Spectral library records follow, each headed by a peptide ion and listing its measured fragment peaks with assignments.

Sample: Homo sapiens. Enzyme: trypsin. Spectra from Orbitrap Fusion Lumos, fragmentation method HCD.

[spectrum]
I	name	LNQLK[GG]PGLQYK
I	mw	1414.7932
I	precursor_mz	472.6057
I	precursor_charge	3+
(129.102,17)(y1-H2O) (130.086,7)(y1-NH3) (134.771,8) (136.075,75)(imm Y) (137.652,8)
(147.112,14)(y1) (155.605,8) (161.244,8) (169.133,32) (175.119,17)
(178.221,60) (178.503,9) (196.950,10) (197.127,21) (228.134,13)(b2)
(231.113,19) (235.083,31) (242.151,12) (252.109,49) (283.141,10)
(292.165,10)(y2-H2O) (310.176,14)(y2) (325.705,24) (337.435,10) (353.202,16)(y6(2+))
(356.193,28)(b3) (357.202,10) (374.230,23) (396.226,15)(b6-NH3(2+)) (422.755,22)
(426.222,21) (429.242,11) (469.277,20)(b4) (483.289,11) (503.289,21)
(573.289,44) (608.344,25)(y5) (631.346,12) (650.401,26) (672.360,25)
(705.393,100)(y6) (746.324,20) (747.451,88) (759.436,14) (1069.517,13)
Confidence: almost certain

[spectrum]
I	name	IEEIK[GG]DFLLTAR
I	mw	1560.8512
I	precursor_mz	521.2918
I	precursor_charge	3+
(144.542,11) (149.044,30) (161.097,12) (178.204,42) (178.225,100)
(215.140,31)(a2) (243.134,31)(b2) (281.052,23) (299.062,52) (301.060,81)
(347.203,29)(y3) (417.036,64) (460.289,65)(y4) (567.313,18) (573.371,29)(y5)
(595.849,17)(y9(2+)) (720.441,27)(y6) (817.376,20) (835.462,29)(y7)
Confidence: almost certain